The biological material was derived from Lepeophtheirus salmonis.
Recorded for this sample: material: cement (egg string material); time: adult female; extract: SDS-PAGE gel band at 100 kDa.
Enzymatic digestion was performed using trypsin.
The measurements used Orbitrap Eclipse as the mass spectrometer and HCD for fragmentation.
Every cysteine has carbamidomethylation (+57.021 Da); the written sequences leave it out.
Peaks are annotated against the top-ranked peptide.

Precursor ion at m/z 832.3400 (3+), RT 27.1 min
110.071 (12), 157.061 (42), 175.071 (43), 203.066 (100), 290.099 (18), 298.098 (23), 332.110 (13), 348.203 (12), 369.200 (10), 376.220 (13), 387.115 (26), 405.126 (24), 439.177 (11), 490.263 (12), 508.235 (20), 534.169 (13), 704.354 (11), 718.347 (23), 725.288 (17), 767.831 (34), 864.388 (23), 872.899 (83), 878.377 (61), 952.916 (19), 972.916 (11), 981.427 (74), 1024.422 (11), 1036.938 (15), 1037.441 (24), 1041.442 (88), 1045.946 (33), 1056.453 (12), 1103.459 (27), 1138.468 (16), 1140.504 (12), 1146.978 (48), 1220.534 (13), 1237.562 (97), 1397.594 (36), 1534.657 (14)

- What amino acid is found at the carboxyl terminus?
  Lysine (K)

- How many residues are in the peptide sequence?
  Length: 21 residues.

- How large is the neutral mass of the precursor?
  The expression (m/z − 1.00728) × 3 evaluates to 2493.998 Da.

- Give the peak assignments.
  y3 +TQK (376.220) | y4 +N (490.263) | y6 +NN (718.347) | y7 +C (878.377) | y8 +Y (1041.442) | y9 +V (1140.504) | y10 +P (1237.562) | y11 +C (1397.594) | y12 +H (1534.657) | y12(2+) (767.831) | y14(2+) +PI (872.899) | y15(2+) +C (952.916) | y16(2+) +G (981.427) | y17(2+) +E (1045.946) | y18(2+) +D (1103.459) | y19(2+) +S (1146.978) | b2 +SD (203.066) | b3 +S (290.099) | b4 +D (405.126) | b5 +E (534.169) | y8-NH3 (1024.422) | y10-NH3 (1220.534) | y14-NH3(2+) (864.388) | y16-NH3(2+) (972.916) | y17-H2O(2+) (1036.938) | y17-NH3(2+) (1037.441) | y19-NH3(2+) (1138.468) | b4-H2O (387.115) | a2 (175.071) | internal HC (298.098) | internal SDE (332.110) | internal PIH (348.203) | internal CPIH (508.235) | internal PIHCPV (704.354) | immonium H (110.071)

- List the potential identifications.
  SDSDEGCPIHCPVYCNNNTQK - 99%

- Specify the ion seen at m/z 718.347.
  m/z 718.347 = y6; the last 6 residues (NNNTQK), charge 1+.